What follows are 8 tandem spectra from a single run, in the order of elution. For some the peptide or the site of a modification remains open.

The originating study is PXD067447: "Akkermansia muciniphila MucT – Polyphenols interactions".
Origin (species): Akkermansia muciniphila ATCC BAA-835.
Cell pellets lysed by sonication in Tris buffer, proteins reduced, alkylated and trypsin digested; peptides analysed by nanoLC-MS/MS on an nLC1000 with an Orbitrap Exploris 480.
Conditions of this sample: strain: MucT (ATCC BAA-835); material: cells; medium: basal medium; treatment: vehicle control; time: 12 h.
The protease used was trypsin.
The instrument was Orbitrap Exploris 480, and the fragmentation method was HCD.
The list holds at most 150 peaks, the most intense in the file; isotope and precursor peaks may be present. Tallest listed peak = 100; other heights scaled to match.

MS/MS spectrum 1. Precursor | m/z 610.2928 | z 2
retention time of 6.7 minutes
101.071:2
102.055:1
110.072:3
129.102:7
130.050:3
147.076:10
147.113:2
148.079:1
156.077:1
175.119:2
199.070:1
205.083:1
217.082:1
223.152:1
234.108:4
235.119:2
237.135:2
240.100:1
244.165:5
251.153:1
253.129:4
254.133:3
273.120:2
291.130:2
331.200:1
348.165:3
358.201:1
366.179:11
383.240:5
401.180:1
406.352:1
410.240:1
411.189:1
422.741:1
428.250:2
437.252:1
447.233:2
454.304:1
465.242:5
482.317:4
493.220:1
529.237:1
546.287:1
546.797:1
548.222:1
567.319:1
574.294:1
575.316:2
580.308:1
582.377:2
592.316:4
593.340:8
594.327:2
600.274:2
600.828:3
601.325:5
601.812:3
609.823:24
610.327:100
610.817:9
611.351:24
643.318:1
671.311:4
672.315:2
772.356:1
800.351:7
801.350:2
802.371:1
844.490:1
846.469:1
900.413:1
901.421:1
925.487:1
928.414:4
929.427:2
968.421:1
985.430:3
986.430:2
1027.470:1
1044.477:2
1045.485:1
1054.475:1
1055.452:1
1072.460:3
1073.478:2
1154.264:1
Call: not identified
Precursor neutral mass: 1218.571 Da

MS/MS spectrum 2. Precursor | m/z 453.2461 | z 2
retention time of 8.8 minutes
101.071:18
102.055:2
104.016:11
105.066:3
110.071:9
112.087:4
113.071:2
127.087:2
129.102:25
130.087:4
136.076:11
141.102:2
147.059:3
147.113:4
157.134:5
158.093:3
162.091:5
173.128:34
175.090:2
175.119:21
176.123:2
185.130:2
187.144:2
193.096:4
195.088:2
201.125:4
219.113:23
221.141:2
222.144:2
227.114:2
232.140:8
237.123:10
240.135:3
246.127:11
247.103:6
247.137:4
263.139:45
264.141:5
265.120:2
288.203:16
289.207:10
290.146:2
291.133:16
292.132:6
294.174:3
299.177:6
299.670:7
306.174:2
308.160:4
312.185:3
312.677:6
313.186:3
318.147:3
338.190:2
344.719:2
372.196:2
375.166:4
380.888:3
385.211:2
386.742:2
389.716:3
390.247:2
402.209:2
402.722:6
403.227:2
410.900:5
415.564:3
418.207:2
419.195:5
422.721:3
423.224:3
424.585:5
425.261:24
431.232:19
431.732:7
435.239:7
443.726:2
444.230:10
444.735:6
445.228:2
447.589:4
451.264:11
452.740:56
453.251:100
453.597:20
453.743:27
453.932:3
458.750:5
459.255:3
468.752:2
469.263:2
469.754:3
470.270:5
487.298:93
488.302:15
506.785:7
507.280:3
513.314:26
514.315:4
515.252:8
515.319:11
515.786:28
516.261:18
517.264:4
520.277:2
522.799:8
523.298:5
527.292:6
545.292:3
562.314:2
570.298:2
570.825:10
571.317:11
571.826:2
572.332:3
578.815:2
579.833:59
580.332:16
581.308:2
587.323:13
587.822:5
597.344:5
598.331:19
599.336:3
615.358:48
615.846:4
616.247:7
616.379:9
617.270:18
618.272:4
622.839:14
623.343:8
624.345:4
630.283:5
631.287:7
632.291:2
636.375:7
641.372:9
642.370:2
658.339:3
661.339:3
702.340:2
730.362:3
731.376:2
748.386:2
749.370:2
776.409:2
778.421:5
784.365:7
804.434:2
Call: no peptide assigned
Precursor neutral mass: 904.478 Da

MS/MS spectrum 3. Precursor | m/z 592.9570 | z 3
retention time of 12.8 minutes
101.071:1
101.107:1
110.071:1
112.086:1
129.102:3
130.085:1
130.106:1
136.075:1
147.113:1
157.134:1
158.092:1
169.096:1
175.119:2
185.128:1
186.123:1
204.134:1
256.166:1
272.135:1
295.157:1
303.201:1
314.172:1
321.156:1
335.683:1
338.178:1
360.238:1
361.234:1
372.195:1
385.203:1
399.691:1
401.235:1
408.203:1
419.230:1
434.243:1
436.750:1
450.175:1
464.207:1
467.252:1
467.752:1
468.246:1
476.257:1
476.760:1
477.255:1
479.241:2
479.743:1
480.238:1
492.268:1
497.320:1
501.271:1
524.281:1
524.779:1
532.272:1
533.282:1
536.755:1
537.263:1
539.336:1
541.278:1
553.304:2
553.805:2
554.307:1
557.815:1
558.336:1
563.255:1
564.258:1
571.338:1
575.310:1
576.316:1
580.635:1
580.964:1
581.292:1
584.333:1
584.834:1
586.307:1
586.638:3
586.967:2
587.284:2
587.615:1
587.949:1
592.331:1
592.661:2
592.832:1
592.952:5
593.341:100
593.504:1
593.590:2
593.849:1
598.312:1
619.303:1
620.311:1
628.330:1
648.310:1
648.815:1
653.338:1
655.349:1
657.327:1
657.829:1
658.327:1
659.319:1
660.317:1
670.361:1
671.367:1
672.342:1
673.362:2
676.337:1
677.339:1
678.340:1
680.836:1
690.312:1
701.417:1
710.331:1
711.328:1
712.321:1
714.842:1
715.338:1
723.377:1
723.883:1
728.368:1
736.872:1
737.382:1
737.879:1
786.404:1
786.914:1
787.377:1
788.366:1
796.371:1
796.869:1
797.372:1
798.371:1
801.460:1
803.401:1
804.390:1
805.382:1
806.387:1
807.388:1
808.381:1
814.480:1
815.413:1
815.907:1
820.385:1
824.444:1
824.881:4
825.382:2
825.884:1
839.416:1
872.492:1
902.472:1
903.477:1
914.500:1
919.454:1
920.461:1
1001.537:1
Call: not identified
Precursor neutral mass: 1775.849 Da
Some peaks fit a peptide that may have been co-isolated: AIEAKDGAALRA/2 at m/z 593.33, with 185.13 [b2], 314.17 [b3], 558.34 [y6], 628.33 [b6], 673.36 [y7], 801.46 [y8], 872.49 [y9], 1001.54 [y10]

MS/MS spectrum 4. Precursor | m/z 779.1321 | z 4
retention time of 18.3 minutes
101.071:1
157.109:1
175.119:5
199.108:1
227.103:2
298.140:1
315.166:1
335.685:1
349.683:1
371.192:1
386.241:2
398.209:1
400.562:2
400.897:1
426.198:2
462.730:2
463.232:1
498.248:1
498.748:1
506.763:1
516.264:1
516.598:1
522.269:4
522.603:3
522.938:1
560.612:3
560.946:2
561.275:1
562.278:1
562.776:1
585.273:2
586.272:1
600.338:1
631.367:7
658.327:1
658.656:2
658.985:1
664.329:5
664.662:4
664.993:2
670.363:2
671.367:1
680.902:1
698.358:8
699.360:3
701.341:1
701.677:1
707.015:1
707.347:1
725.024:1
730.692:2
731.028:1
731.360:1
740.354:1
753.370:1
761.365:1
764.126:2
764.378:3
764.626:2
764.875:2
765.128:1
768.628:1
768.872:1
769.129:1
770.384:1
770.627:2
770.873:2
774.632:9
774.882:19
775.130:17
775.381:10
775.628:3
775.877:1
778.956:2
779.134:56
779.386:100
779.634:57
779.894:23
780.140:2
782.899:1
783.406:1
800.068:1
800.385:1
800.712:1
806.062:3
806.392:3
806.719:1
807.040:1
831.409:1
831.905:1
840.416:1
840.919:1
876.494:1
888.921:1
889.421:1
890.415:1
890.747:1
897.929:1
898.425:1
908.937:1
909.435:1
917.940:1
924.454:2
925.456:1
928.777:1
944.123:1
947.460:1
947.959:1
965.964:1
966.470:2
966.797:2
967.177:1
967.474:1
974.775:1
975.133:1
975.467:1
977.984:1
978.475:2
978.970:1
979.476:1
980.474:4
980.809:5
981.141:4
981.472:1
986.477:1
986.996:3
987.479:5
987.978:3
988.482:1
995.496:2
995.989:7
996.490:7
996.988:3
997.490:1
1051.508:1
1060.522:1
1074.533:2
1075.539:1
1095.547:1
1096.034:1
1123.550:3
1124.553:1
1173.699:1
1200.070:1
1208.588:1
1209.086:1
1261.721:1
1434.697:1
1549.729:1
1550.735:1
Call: not identified
Precursor neutral mass: 3112.499 Da

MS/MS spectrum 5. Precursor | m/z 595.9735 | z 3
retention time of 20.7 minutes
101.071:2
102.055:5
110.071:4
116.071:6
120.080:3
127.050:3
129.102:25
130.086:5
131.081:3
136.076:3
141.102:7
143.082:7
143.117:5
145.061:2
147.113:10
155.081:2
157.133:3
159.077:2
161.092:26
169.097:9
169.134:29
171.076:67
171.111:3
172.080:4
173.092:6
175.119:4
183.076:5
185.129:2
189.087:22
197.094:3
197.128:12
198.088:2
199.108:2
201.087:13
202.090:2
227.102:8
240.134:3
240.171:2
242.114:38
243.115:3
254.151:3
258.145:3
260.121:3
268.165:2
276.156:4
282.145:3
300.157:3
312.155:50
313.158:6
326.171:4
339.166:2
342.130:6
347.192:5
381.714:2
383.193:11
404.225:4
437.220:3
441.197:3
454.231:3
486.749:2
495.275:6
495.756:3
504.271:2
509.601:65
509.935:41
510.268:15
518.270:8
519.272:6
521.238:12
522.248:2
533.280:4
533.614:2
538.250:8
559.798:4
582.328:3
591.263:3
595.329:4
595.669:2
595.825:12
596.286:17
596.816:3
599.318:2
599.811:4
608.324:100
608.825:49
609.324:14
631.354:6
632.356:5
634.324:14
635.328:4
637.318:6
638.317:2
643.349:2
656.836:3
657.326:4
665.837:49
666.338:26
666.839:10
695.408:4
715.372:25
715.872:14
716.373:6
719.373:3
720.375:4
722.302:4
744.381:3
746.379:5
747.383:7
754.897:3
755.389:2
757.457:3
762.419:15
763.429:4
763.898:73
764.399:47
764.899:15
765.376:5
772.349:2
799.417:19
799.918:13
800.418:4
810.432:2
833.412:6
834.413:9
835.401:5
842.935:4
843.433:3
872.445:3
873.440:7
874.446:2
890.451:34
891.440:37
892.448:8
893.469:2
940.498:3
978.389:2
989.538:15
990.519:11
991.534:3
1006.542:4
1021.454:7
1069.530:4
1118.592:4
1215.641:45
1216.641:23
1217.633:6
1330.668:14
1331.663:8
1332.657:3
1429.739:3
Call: unassigned
Precursor neutral mass: 1784.899 Da

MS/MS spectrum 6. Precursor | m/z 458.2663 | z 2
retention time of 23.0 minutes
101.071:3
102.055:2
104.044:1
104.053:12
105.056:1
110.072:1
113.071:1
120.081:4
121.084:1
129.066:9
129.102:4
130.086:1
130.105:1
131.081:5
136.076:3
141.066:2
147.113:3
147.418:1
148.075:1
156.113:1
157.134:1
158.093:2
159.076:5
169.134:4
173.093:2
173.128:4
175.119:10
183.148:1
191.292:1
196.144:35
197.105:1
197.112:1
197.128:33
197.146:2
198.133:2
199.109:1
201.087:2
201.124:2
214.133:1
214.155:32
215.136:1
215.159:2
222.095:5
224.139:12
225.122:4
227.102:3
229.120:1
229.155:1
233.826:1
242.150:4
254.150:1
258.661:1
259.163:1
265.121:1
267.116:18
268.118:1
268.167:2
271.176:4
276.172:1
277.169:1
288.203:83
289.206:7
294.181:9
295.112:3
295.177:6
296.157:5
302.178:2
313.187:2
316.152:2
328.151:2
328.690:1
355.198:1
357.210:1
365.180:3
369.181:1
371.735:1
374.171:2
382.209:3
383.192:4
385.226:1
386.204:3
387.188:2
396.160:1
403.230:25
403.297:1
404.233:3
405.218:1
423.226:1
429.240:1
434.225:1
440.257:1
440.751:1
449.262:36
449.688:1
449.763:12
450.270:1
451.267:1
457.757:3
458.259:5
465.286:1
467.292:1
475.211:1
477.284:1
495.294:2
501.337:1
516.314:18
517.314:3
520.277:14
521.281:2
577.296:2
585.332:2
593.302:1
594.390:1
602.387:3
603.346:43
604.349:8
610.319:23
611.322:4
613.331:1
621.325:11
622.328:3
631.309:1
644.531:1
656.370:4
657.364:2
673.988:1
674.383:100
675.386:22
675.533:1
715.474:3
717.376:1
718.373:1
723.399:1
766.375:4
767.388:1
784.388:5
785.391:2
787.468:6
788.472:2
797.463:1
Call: QIASIDLR (confident)
Calculated mass: 914.5185 Da
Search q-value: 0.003
Taxon: Akkermansia muciniphila
Precursor neutral mass: 914.518 Da
Order not shown by the fragments: none
Identified fragments: 674.38 [y6], 288.20 [y2], 603.35 [y5], 449.26 [parent-H2O++], 214.16 [a2], 403.23 [y3], 610.32 [b6-H2O], 675.39 [y6 M+1], 516.31 [y4], 224.14 [b2-H2O], 449.76 [parent-H2O++ M+1], 175.12 [y1], 604.35 [y5 M+1], 289.21 [y2 M+1], 787.47 [y7], 295.18 [b3-H2O], 131.08 [AS-CO internal], 159.08 [AS internal], 296.16 [b3-NH3], 225.12 [b2-NH3], 383.19 [b4-NH3], 242.15 [b2], 611.32 [b6-H2O M+1], 173.13 [SI-CO internal], 656.37 [y6-H2O], 271.18 [y2-NH3], 517.31 [y4 M+1], 101.07 [a1], 386.20 [y3-NH3], 382.21 [b4-H2O], 404.23 [y3 M+1], 387.19 [ASID internal], 316.15 [SID internal], 201.12 [SI internal], 585.33 [y5-H2O], 302.18 [y5++], 788.47 [y7 M+1], 215.16 [a2 M+1], 495.29 [b5-H2O], 158.09 [y1-NH3], 313.19 [b3], 141.07 [AS-H2O internal], 229.12 [ID internal], 328.69 [y6-H2O++], 258.66 [y4++], 723.40 [b7-H2O], 259.16 [y4++ M+1]
Probable co-eluting peptide: MYTPEFK/2 at m/z 458.22, with 147.11 [y1], 294.18 [y2], 295.11 [b2], 396.16 [b3], 423.23 [y3], 520.28 [y4], 621.33 [y5], 784.39 [y6]

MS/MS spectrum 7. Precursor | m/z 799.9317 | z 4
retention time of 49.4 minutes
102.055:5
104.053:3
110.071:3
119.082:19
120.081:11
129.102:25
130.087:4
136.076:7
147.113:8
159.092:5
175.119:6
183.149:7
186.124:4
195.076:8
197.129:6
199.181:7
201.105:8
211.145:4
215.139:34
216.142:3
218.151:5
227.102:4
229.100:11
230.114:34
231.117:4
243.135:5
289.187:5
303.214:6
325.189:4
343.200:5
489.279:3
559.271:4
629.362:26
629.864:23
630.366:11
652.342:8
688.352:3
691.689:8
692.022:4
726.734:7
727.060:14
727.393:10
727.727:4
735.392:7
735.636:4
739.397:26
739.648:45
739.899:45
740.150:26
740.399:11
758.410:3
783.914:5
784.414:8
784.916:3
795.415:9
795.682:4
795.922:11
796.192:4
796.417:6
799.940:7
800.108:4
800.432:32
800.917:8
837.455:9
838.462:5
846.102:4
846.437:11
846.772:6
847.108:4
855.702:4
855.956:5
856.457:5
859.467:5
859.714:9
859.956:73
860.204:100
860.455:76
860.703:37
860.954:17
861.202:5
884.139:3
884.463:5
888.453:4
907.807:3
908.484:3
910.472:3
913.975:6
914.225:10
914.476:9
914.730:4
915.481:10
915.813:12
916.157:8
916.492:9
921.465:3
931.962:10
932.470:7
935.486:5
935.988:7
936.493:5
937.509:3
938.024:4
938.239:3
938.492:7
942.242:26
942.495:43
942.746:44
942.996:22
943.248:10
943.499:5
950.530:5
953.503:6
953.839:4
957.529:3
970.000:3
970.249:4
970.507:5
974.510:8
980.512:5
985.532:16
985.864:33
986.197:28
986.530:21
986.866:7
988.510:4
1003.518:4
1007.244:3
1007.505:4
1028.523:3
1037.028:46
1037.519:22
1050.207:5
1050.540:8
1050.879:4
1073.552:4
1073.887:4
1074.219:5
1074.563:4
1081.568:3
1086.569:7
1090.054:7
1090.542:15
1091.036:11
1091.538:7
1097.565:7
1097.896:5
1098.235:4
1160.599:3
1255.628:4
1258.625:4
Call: unknown
Precursor neutral mass: 3195.698 Da

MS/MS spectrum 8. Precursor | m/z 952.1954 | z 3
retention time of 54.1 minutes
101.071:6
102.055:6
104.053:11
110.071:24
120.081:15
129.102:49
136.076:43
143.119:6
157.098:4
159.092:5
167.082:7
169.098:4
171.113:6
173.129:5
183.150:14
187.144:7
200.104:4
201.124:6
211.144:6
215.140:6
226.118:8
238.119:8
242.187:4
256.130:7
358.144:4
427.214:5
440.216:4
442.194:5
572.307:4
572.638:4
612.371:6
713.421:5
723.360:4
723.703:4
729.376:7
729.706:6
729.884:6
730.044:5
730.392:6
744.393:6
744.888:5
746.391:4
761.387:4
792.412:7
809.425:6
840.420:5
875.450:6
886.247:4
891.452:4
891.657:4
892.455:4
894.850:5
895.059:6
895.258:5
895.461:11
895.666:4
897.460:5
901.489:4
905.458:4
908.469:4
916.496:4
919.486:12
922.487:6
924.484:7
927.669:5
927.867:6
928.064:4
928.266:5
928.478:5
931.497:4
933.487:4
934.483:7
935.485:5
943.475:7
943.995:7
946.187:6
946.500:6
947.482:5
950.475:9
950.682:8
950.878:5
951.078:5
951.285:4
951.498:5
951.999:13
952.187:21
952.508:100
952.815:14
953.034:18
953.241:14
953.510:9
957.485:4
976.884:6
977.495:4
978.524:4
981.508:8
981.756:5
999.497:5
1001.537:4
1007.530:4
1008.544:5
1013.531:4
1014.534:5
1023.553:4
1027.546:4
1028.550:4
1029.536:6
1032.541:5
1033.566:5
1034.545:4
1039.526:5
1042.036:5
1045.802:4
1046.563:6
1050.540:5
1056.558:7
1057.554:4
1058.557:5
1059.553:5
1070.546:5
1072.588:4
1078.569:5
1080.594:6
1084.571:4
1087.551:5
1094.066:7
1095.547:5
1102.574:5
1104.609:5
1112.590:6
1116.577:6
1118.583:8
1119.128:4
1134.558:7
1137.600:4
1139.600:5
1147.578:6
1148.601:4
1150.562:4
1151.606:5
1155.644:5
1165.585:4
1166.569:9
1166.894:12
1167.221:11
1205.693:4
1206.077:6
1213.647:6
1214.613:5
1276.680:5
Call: no peptide assigned
Precursor neutral mass: 2853.564 Da